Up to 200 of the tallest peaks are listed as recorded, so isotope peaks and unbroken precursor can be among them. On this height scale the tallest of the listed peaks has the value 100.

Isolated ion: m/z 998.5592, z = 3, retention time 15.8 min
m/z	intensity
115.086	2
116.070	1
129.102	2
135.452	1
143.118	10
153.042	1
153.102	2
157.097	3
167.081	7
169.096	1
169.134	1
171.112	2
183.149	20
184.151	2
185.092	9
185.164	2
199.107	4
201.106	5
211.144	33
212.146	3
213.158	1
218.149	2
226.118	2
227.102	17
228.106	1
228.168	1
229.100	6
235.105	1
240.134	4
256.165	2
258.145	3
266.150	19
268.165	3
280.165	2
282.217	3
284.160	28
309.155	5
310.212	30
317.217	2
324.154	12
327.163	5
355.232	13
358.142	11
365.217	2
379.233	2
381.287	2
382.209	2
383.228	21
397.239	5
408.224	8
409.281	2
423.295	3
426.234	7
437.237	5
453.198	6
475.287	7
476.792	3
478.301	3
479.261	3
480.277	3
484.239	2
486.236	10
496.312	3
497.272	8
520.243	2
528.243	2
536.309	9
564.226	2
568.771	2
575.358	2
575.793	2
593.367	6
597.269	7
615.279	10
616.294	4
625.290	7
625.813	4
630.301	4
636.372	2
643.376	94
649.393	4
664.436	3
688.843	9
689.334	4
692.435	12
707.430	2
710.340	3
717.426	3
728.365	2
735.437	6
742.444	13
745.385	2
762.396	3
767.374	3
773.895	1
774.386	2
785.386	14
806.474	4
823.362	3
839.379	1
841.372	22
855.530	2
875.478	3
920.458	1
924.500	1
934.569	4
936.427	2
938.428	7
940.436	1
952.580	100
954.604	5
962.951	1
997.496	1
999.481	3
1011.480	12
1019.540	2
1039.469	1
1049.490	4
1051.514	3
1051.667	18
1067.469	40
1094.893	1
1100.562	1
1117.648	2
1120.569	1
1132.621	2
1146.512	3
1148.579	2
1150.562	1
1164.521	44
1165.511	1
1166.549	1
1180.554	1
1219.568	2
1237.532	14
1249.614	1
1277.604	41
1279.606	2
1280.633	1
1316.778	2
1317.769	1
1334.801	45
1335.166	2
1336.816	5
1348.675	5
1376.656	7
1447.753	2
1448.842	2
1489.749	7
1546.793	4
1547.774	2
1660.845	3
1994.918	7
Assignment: GIPMEKEPEPEPIVLPSVVPLVPAGTVAK
How sure: very likely
Competing matches: -
PTMs: none
Chemical formula: C138H229N31O40S
Error: -0.0 ppm
Share of listed intensity explained: 49%
Bond coverage: 14 of 28
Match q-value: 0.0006
Observed mass: 2992.656 Da
Fragment ions: [(129.10, "y1-H2O"), (143.12, "a2"), (153.10, "b2-H2O"), (171.11, "b2"), (218.15, "y2"), (226.12, "internal-PAG"), (240.13, "internal-GTV-H2O"), (258.15, "internal-GTV"), (266.15, "internal-PSV-H2O"), (268.17, "b3"), (284.16, "internal-PSV"), (310.21, "internal-PIV"), (317.22, "y3"), (324.15, "internal-PEP"), (327.16, "internal-PAGT"), (358.14, "internal-PME"), (383.23, "internal-PSVV"), (409.28, "internal-VVPL"), (423.30, "internal-PIVL"), (426.23, "internal-PAGTV"), (437.24, "internal-PEPI"), (453.20, "internal-EPEP"), (475.29, "y5"), (476.79, "y10²⁺"), (478.30, "internal-PLVPA"), (484.24, "internal-EKEP"), (486.24, "internal-PMEK"), (497.27, "internal-PAGTVA"), (528.24, "b5"), (536.31, "internal-PEPIV"), (593.37, "internal-PSVVPL"), (615.28, "internal-PMEKE"), (643.38, "y7"), (649.39, "internal-PEPIVL"), (742.44, "y8"), (767.37, "b7-H2O"), (773.90, "b14²⁺"), (785.39, "b7"), (855.53, "y9"), (934.57, "y10-H2O"), (952.58, "y10"), (1011.48, "b9"), (1219.57, "b11-H2O"), (1334.80, "y14")]

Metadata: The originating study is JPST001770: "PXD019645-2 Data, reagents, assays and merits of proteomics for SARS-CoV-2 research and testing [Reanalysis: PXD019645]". The proteins were cleaved with trypsin. Acquisition was done on Orbitrap Fusion Lumos.